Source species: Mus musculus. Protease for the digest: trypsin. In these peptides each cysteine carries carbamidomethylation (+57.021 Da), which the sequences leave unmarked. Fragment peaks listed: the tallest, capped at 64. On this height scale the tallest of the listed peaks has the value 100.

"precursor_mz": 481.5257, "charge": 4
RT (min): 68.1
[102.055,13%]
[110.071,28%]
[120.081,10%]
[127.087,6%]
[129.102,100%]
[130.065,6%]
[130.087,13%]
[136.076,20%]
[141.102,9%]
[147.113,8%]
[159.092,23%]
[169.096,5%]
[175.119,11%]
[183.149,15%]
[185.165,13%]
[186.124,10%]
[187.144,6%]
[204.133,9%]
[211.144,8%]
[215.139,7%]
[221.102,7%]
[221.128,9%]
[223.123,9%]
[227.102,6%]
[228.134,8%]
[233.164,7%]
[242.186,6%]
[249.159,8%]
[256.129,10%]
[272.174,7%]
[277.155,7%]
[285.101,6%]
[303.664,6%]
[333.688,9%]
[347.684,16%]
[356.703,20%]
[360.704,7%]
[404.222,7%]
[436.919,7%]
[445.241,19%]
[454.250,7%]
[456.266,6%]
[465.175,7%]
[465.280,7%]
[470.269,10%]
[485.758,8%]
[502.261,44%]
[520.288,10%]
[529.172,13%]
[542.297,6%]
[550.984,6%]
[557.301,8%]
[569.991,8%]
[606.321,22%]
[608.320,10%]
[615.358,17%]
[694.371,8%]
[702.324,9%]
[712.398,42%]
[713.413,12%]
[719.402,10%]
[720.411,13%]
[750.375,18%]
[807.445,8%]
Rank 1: no reliable match